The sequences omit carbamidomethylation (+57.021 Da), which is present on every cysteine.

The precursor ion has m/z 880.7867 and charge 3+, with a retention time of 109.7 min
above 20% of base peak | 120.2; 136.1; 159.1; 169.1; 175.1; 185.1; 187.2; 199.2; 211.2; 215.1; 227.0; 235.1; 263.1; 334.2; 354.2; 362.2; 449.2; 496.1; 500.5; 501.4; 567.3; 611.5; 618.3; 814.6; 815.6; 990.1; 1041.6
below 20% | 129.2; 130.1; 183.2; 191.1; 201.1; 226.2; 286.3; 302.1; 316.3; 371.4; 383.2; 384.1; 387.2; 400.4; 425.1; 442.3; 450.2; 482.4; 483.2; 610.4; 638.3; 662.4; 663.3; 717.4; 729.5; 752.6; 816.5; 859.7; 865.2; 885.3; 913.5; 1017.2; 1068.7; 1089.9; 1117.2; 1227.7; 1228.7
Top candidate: VDFADDPIGDLAALWQVWQPQKK (0.90)
Bonds covered: 7 of 22 | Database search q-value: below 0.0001 | Source protein: Fimbrial assembly protein FimA (MSMEG_1680, A0QT18) | Residues: 181-203 | Protein's organism: Mycolicibacterium smegmatis
Fragment matches: {"500.5": "y4", "814.6": "y6", "913.5": "y7", "1041.6": "y8", "1227.7": "y9", "215.1": "b2", "362.2": "b3", "482.4": "y4-H2O", "610.4": "y5-H2O", "611.5": "y5-NH3", "187.2": "a2", "334.2": "a3", "120.2": "Imm-F", "159.1": "Imm-W", "501.4": "y4 isotope"}

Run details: Species of origin: Mycolicibacterium smegmatis. Experimental condition: material: whole cells; medium: Middlebrook 7H9; time: mid-exponential phase (OD600 0.8); genotype: wild type. Proteins were cut into peptides with trypsin. Instrument: Orbitrap Fusion. The fragment scans are low resolution (about ±0.5 m/z).